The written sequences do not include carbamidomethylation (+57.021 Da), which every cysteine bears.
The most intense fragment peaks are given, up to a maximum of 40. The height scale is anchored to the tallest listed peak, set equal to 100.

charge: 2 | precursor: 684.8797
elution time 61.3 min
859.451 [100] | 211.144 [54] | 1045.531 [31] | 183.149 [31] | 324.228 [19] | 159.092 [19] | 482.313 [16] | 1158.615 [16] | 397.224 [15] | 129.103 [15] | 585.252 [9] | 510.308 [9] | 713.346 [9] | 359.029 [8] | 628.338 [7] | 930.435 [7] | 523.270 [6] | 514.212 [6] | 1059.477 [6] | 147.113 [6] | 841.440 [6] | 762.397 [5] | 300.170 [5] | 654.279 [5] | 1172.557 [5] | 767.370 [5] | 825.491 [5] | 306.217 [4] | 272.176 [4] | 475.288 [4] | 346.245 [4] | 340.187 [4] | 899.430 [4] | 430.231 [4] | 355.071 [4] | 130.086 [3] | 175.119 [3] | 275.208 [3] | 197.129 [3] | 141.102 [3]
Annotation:
- y1 +K, 147.113
- y2 +K, 275.208
- y3 +A, 346.245
- y4 +E, 475.288
- y7 +SAE, 762.397
- y8 +P, 859.451
- y8^2+, 430.231
- y9 +W, 1045.531
- y9^2+, 523.270
- y10 +L, 1158.615
- y11^2+ +P, 628.338
- b2 +LP, 211.144
- b3 +L, 324.228
- b4 +W, 510.308
- y1-H2O, 129.103
- y1-NH3, 130.086
- y8-H2O, 841.440
- b3-H2O, 306.217
- a2, 183.149
- a4, 482.313
- internal-LW-CO, 272.176
- internal-LW, 300.170
- internal-PLW, 397.224
- internal-PSAEE, 514.212
- internal-PSAEEA, 585.252
- imm(W), 159.092
Top candidate: LPLWPSAEEAKK - 99%
Modifications: none
Chemical formula: C64H101N15O18
Precursor error: -0.0 ppm
Share of listed intensity explained: 85%
Cleavages seen: 9 of 11
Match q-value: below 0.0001
Protein: Fructokinase-2 (FRK2, Q42896)
Residues: 177-188
Neutral mass: 1367.745 Da

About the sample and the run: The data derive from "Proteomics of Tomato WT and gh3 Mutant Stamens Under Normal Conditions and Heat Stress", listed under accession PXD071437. Sample origin: Solanum lycopersicum. Sample conditions: strain: Micro-Tom; material: stamens from 10 mm floral buds. Enzyme: trypsin. Instrument for these spectra: Q Exactive.